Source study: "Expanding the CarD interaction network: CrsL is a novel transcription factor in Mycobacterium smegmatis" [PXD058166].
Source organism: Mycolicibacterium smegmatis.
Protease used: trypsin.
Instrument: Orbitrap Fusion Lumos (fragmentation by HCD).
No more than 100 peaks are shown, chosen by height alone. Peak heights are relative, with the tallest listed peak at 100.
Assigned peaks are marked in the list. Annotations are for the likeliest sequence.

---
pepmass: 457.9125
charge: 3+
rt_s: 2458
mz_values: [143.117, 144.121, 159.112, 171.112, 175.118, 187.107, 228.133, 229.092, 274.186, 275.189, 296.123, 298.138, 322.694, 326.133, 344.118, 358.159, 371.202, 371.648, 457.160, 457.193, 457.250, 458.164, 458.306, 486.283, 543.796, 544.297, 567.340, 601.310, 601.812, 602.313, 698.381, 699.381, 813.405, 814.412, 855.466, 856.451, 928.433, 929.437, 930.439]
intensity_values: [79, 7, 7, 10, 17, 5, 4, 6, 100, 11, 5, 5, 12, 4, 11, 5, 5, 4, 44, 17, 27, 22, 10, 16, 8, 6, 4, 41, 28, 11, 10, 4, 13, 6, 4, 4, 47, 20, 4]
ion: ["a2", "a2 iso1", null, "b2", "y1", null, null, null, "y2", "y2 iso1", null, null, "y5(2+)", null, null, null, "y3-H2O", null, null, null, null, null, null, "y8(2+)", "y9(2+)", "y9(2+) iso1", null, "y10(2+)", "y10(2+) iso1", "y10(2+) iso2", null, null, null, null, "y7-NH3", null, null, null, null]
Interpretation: GIDDVIDRVDVR
How sure: very strong, 99%
Theoretical neutral mass: 1370.7154 Da; Precursor mass error: +0.2 ppm; Backbone bonds with an ion: 6 of 11; Source protein: Dihydrokaempferol 4-reductase (MSMEG_6563, A0R6I7); Residues: 41-52